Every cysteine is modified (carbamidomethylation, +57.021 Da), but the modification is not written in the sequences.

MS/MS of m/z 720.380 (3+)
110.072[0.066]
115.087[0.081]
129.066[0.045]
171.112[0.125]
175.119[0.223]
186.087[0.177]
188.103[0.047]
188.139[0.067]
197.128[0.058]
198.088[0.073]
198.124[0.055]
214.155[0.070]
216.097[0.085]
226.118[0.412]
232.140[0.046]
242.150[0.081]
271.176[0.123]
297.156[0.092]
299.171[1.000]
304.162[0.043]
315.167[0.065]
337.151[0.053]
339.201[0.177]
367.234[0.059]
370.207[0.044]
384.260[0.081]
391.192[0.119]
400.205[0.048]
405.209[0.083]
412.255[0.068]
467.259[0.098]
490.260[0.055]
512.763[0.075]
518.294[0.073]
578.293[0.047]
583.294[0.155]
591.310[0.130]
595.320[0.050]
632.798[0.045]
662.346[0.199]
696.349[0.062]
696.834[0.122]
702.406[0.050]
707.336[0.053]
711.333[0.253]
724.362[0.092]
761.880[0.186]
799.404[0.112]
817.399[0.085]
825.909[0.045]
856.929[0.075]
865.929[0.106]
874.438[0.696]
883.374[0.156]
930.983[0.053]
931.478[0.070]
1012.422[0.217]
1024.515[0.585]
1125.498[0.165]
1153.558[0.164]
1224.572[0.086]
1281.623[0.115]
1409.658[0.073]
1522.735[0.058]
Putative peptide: IGQLPQLQQEPQHATVSER
Conf.: firm, 99%
Alternatives: none close
Share of listed intensity explained: 72%; Bonds covered: 16 of 18; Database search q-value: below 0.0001; Observed mass: 2158.118 Da
Labelled peaks:
110.072: imm(H)
171.112: b2
175.119: y1
186.087: GQ internal
198.124: PQ-CO internal
214.155: QL-CO internal
226.118: PQ internal
242.150: QL internal
271.176: a3
299.171: b3
304.162: y2
339.201: QLP internal
370.207: QLQ internal
384.260: a4
391.192: y3
400.205: y7 2+
412.255: b4
467.259: QLPQ internal
490.260: y4
512.763: y9 2+
591.310: y5
595.320: PQLQQ internal
632.798: y11-NH3 2+
662.346: y6
696.834: y12-NH3 2+
724.362: PQLQQE internal
761.880: y13 2+
799.404: y7
817.399: y14-NH3 2+
825.909: y14 2+
865.929: y15-NH3 2+
874.438: y15 2+
930.983: y16 2+
931.478: y16 2+ 13C
1024.515: y9
1153.558: y10
1281.623: y11
1409.658: y12

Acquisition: The enzyme used for digestion was trypsin. The instrument in this experiment was Q Exactive; ions were fragmented by HCD.